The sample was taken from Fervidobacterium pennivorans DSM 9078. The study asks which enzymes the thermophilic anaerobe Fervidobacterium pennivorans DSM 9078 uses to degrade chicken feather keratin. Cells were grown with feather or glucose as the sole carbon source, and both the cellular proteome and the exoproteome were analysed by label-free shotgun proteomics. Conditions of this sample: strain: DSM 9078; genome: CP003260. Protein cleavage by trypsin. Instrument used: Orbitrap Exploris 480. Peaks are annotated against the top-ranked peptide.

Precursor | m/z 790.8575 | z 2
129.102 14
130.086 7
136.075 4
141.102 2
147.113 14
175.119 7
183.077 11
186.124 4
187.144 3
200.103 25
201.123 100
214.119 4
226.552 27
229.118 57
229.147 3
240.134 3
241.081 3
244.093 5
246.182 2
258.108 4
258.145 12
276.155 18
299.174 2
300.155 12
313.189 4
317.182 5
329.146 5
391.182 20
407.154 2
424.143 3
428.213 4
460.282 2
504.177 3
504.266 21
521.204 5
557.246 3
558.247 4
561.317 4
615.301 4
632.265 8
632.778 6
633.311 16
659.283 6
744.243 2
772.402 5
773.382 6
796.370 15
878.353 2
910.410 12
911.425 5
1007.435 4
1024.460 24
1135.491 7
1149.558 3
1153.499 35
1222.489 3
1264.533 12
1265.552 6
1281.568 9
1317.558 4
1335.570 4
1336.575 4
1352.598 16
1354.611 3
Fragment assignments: 147.113 (y(1) +K) | 276.155 (y(2) +E) | 391.182 (y(3) +D) | 504.266 (y(4) +L) | 633.311 (y(5) +E) | 796.370 (y(6) +Y) | 910.410 (y(7) +N) | 1024.460 (y(8) +N) | 1153.499 (y(9) +E) | 1281.568 (y(10) +Q) | 1352.598 (y(11) +A) | 229.118 (b(2) +DI) | 300.155 (b(3) +A) | 428.213 (b(4) +Q) | 129.102 (y(1)-H2O) | 130.086 (y(1)-NH3) | 258.145 (y(2)-H2O) | 615.301 (y(5)-H2O) | 1007.435 (y(8)-NH3) | 1135.491 (y(9)-H2O) | 1264.533 (y(10)-NH3) | 1335.570 (y(11)-NH3) | 201.123 (a(2)) | 200.103 (int AQ) | 244.093 (int EN) | 258.108 (int QE) | 313.189 (int IAQ) | 329.146 (int AQE) | 407.154 (int NYE) | 136.075 (imm(Y)) | 1336.575 (y(11)-NH3 isotope)
Best match: DIAQENNYELDEK
Assignment confidence: 99%
Competing matches: -
Explained intensity: 75%
Cleavages seen: 11 of 12
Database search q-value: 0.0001
Protein: Alanine--tRNA ligase (alaS, H9U9P0)
Location: 402-414
Protein's organism: Fervidobacterium pennivorans
Precursor neutral mass: 1579.700 Da
Residues whose order the peaks leave open: D1-I2